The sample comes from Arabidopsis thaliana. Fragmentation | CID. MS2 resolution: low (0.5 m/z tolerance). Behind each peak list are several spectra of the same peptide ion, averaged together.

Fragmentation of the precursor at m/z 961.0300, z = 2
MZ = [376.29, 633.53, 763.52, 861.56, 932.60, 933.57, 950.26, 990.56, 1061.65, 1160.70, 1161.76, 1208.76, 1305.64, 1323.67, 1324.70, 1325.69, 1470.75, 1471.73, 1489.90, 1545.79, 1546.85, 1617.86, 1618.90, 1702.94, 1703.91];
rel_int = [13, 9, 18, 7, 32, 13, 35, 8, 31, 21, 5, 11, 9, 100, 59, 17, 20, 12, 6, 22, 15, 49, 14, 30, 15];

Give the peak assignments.
- 376.29: b1
- 633.53: b4
- 932.60: b7
- 933.57: b7 M+1
- 1061.65: b8
- 1208.76: b9
- 1305.64: b10-H2O
- 1323.67: b10
- 1324.70: b10 M+1
- 1470.75: b11
- 1471.73: b11 M+1
- 1545.79: y11
- 1546.85: y11 M+1

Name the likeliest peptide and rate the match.
- [iTRAQ8plex]-AGSLEGLEFDFK[iTRAQ8plex], 99%

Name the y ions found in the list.
y11.

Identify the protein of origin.
3-isopropylmalate dehydrogenase 1, chloroplastic (IMDH1, Q9FMT1), residues 72 to 83.

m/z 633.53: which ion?
The peak at m/z 633.53 belongs to b4, i.e. the first 4 residues (AGSL), charge 1+.

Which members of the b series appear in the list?
b1, b4, b7, b8, b9, b10 and b11.